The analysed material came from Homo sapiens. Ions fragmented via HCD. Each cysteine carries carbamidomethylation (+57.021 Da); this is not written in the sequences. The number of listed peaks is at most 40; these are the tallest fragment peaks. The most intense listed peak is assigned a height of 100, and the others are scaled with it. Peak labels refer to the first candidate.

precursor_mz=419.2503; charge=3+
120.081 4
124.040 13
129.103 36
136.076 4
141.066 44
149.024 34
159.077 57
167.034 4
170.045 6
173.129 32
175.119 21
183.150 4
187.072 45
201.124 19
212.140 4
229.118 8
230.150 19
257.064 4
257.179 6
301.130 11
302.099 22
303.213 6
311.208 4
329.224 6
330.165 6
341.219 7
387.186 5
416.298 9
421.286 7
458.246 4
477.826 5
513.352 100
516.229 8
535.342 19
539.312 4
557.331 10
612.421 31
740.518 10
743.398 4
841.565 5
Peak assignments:
159.077 → a2
175.119 → y1
187.072 → b2
201.124 → DL-CO internal
212.140 → TK-H2O internal
229.118 → DL internal
230.150 → TK internal
257.179 → y4++
302.099 → b3
303.213 → y2
330.165 → DLT internal
416.298 → y3
421.286 → y7++
477.826 → y8++
513.352 → y4
516.229 → b5
535.342 → y9++
612.421 → y5
740.518 → y6
743.398 → b7
841.565 → y7
Likeliest peptide: GEDLTKVPLKR
Probability correct: 99%
Modifications: none; Chemical formula: C55H98N16O17; Calculated monoisotopic mass: 1254.7296 Da; Mass error: -0.4 ppm; Bonds covered: 9 of 10; Protein match: Lariat debranching enzyme (DBR1, Q9UK59); Protein's organism: Homo sapiens; Measured neutral mass: 1254.729 Da